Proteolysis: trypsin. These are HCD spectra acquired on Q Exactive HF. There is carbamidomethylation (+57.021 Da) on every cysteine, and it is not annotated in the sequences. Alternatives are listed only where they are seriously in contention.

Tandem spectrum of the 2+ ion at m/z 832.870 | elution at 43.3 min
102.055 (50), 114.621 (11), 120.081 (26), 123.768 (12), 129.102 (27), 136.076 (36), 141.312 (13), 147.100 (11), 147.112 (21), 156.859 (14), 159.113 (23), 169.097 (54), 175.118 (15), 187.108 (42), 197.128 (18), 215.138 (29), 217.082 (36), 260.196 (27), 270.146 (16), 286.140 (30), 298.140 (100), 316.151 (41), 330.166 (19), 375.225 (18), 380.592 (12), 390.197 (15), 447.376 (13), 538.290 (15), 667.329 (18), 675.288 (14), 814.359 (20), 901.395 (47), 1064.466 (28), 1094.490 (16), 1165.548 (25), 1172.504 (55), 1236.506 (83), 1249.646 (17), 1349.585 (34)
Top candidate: VSELGDYSM(ox)EYDLK (99%)
Calculated monoisotopic mass: 1663.7287 Da
Intensity explained: 76%
Bond coverage: 11 of 13
Observed mass: 1663.725 Da
Order not shown by the fragments: V1-S2, G5-D6
Interpreted peaks: [(298.14, "b3-H2O"), (1236.51, "y10"), (1172.50, "y10-CH4SO"), (169.10, "b2-H2O"), (102.06, "immonium E"), (901.40, "y7"), (187.11, "b2"), (316.15, "b3"), (217.08, "internal-SE"), (136.08, "immonium Y"), (1349.59, "y11"), (286.14, "internal-LGD"), (1064.47, "y8"), (260.20, "y2"), (129.10, "y1-H2O"), (159.11, "a2"), (147.11, "y1"), (814.36, "y6"), (330.17, "internal-SEL"), (667.33, "y5"), (375.23, "y3"), (538.29, "y4"), (675.29, "y11^2")]